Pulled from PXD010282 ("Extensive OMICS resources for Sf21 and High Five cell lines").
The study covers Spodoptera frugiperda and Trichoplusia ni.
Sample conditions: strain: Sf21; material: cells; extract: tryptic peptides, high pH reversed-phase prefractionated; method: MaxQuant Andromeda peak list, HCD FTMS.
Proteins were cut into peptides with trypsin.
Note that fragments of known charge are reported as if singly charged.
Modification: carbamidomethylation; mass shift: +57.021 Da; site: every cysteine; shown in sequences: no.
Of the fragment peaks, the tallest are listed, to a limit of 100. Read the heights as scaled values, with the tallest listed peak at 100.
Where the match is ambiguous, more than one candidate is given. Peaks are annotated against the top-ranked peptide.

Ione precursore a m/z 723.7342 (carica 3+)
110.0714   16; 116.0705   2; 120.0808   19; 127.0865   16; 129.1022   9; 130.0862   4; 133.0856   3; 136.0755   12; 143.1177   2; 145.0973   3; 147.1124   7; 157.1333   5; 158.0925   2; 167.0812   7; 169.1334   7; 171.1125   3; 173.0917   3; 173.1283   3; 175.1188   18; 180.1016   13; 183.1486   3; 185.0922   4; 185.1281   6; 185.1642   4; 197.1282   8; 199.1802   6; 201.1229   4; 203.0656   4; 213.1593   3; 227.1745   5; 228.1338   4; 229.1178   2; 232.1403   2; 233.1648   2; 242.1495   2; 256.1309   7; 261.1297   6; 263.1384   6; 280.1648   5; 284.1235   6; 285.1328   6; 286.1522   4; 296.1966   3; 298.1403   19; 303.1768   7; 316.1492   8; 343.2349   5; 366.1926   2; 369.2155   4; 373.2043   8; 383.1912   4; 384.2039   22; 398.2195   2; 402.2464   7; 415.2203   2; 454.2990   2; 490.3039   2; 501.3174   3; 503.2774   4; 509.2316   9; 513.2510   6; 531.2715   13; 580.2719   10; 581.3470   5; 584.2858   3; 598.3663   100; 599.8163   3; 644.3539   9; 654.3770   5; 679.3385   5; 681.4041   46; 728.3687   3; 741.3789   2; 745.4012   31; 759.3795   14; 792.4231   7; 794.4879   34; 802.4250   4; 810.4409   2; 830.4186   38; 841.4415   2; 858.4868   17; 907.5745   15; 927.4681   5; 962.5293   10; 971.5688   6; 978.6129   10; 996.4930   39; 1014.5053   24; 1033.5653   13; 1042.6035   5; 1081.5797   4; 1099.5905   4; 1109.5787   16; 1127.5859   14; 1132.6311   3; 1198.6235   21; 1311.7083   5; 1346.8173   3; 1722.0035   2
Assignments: 175.12 y1 +R, 303.18 y2 +Q, 402.25 y3 +V, 501.32 y4 +V, 598.37 y5 +P, 745.40 y6 +M(+15.99), 373.20 y6(2+), 858.49 y7 +I, 971.57 y8 +L, 1042.60 y9 +A, 384.20 b3 +FVH, 531.27 b4 +F, 644.35 b5 +I, 759.38 b6 +D, 830.42 b7 +A, 927.47 b8 +P, 1014.51 b9 +S, 1127.59 b10 +L, 1198.62 b11 +A, 599.82 b11(2+), 1311.71 b12 +L, 158.09 y1-17, 286.15 y2-17, 681.40 y6-64, 728.37 y6-17, 794.49 y7-64, 907.57 y8-64, 978.61 y9-64, 1346.82 y13-64, 1722.00 y16-64, 366.19 b3-18, 996.49 b9-18, 1109.58 b10-18, 503.28 a4, 802.43 a7, 1099.59 a10, 157.13 LA-28 internal, 167.08 PS-18 internal, 169.13 PV-28 internal, 173.13 SL-28 internal, 185.09 PS internal, 185.13 LA internal, 197.13 PV internal, 199.18 LI-28 internal, 201.12 SL internal, 227.17 LI internal, 228.13 VQ internal, 229.12 ID internal, 256.13 APS internal, 284.12 DAP internal, 285.13 HF internal, 296.20 PVV internal, 369.22 APSL internal, 398.22 HFI internal, 110.07 Imm-H, 120.08 Imm-F
Matches: {"FVHFIDAPSLALIM(+15.99)PVVQR": "high, 99%"}
Modifications: oxidation on M14
Chemical formula: C102H161N25O25S
Calculated mass: 2168.1816 Da
Error: -0.4 ppm
Explained intensity: 73%
Bond coverage: 16 of 18
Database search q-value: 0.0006